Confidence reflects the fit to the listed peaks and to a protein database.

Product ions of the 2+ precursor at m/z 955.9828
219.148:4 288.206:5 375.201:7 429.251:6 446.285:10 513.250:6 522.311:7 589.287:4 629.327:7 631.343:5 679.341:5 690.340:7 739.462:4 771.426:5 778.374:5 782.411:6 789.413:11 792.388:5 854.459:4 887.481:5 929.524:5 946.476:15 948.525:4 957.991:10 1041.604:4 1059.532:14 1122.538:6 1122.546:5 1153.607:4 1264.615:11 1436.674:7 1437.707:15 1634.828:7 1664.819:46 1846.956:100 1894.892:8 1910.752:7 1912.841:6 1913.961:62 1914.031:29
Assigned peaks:
631.34 y6
778.37 y7 +M[Oxidation]
1122.55 y10 +SKE
1437.71 y13 +TDV
1664.82 y16 +AGV
375.20 b4
690.34 b7 +VTD
789.41 b8 +V
219.15 a2
Peptide call: FVAGVTDVSKEM[Oxidation]GGIQEK
How sure: very likely, 90%
Elemental formula: C82H135N21O29S
Monoisotopic mass: 1909.9455 Da
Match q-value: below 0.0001
Source protein: PorT family protein (D1632_11095, A0A3M7LBI4)
Position in protein: 166-183
Protein's organism: Chryseobacterium nematophagum
Residues whose order the peaks leave open: F1-V2, A3-G4, T6-D7, S9-E11, G13-K18

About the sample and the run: Species of origin: Chryseobacterium nematophagum. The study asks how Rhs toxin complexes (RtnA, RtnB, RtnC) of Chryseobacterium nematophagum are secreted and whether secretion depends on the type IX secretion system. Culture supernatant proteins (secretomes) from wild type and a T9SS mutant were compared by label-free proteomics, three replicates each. Recorded for this sample: material: culture supernatant (secreted proteins); time: overnight culture; extract: TCA precipitation. Digested with trypsin. Acquired on timsTOF HT.